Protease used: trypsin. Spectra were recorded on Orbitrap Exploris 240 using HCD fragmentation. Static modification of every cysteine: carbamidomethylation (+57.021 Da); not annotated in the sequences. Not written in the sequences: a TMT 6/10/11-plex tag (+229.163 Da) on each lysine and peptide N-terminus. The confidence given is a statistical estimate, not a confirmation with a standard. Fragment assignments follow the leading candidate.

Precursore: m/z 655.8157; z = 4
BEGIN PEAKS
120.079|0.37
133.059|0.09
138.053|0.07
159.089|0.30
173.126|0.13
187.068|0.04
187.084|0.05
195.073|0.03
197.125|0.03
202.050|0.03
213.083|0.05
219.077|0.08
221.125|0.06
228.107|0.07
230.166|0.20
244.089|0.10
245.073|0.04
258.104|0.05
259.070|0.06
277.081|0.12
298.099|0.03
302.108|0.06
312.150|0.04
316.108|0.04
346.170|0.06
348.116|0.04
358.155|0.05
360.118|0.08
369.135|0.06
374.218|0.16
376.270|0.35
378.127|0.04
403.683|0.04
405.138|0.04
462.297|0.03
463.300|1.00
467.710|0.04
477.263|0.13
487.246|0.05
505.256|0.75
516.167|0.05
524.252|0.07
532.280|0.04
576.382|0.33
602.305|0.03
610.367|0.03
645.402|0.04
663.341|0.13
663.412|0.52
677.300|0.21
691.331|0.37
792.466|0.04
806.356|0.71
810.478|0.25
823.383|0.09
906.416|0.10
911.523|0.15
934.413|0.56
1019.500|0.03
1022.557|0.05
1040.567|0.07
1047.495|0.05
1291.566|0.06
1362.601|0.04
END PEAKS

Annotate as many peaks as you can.
120.079 imm F | 159.089 imm W | 187.068 internal DA | 219.077 internal SM | 230.166 cleaved tag | 244.089 internal DQ | 245.073 internal ED | 258.104 internal DAA | 259.070 internal M(ox)E-H2O | 277.081 internal M(ox)E | 298.099 internal EDA-H2O | 302.108 internal WD | 316.108 internal EDA | 348.116 internal AM(ox)E | 358.155 internal LED | 360.118 internal M(ox)ET-H2O | 374.218 b2 | 376.270 y1 | 378.127 internal M(ox)ET | 405.138 internal DAAM(ox) | 463.300 y2 | 477.263 a3 | 487.246 b3-H2O | 505.256 b3 | 576.382 y3 | 645.402 y4-H2O | 663.341 a4 | 663.412 y4 | 691.331 b4 | 792.466 y5-H2O | 806.356 b5 | 810.478 y5 | 906.416 a6 | 911.523 y6 | 934.413 b6 | 1019.500 a7 | 1022.557 y7-H2O | 1040.567 y7 | 1047.495 b7 | 1291.566 b9 | 1362.601 b10

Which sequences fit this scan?
1. GSMWDQLEDAAM(ox)ETFSLSK	99%

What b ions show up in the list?
b2, b3, b4, b5, b6, b7, b9 and b10.

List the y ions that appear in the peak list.
y1, y2, y3, y4, y5, y6 and y7.

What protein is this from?
MAP kinase-activating death domain protein (Madd, Q80U28), residues 1290 to 1308.